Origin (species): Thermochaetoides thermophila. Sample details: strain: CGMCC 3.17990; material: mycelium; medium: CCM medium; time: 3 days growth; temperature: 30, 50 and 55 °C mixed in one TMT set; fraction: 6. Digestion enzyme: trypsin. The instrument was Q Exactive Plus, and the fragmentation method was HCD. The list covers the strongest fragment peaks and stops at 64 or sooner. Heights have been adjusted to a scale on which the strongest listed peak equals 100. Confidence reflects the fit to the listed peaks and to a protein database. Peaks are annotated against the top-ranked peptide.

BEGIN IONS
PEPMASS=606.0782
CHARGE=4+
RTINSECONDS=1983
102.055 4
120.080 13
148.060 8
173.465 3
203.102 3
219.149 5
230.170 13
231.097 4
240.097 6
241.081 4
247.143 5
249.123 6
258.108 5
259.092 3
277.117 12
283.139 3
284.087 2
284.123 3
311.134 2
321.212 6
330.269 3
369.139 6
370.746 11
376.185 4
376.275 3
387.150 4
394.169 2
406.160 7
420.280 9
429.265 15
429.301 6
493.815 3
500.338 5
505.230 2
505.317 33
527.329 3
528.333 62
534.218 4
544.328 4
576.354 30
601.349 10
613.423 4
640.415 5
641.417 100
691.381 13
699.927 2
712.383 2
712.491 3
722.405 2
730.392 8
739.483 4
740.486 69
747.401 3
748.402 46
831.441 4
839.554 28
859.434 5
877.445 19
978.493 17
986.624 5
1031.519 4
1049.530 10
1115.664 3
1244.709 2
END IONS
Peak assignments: b5+ (641.417); b6+ (740.486); b4+ (528.333); y5+ (748.402); y2+ (505.317); y3+ (576.354); b7+ (839.554); y6+ (877.445); y7+ (978.493); b3+ (429.265); Imm-F (120.080); cleaved tag (230.170); y4+ (691.381); internal FE (277.117); internal GDAK[TMT6plex] (601.349); y8+ (1049.530); y1+ (148.060); y5-H2O+ (730.392); internal FEE (406.160); internal EEQ-H2O (369.139); internal EQ-H2O (240.097); internal FE-CO (249.123); internal AK[TMT6plex] (429.301); y6-H2O+ (859.434); internal EQ (258.108); internal VF-CO (219.149); a4+ (500.338); b8+ (986.624); internal VF (247.143); y8-H2O+ (1031.519); internal FEEQ (534.218); internal TE (231.097); internal EE-H2O (241.081); internal VFE (376.185); internal EEQ (387.150); Imm-E (102.055); a5+ (613.423); internal DAK[TMT6plex] (544.328); internal EE (259.092); b9+ (1115.664); a6+ (712.491); internal TE-CO (203.102); internal VFEE (505.230); b10+ (1244.709)
Rank 1: [TMT6plex]-AGAVLVVFEEQATEGDAK[TMT6plex]E
ID confidence: 99%
Alternative assignments: none close
PTMs: a TMT 6/10/11-plex tag on the N-terminus and a TMT 6/10/11-plex tag on K18
Calculated monoisotopic mass: 2420.2841 Da
Organism: Chaetomium thermophilum
Specificity: one end was not made by the enzyme